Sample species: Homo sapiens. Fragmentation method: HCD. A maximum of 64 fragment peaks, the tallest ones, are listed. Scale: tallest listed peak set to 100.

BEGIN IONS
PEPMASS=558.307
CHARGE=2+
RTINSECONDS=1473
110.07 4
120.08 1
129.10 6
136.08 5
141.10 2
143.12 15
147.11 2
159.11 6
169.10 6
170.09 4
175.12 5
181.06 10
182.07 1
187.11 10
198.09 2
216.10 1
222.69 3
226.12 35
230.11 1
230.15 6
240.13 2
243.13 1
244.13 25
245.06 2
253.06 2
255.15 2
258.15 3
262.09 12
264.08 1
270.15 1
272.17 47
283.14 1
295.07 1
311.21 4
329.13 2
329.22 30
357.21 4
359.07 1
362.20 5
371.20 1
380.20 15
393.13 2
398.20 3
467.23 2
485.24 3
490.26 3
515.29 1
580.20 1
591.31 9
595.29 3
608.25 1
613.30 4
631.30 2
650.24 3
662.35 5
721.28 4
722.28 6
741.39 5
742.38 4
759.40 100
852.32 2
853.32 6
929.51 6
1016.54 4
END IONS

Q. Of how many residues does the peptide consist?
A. Length: 11 residues.

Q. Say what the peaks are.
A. 147.11 = y1 +K | 362.20 = y3 +SQ | 490.26 = y4 +Q | 591.31 = y5 +T | 662.35 = y6 +A | 759.40 = y7 +P | 380.20 = y7 2+ | 929.51 = y9 +GI | 1016.54 = y10 +S | 187.11 = b2 +VS | 244.13 = b3 +G | 357.21 = b4 +I | 129.10 = y1-H2O | 258.15 = y2-NH3 | 741.39 = y7-H2O | 742.38 = y7-NH3 | 371.20 = y7-H2O 2+ | 169.10 = b2-H2O | 226.12 = b3-H2O | 159.11 = a2 | 329.22 = a4 | 198.09 = int QS-H2O | 216.10 = int QS | 230.11 = int TQ | 270.15 = int PAT | 398.20 = int PATQ | 485.24 = int PATQS | 613.30 = int PATQSQ

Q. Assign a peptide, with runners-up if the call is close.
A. VSGIPATQSQK (confidence 99%)

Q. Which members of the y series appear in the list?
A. y1, y3, y4, y5, y6, y7, y9 and y10.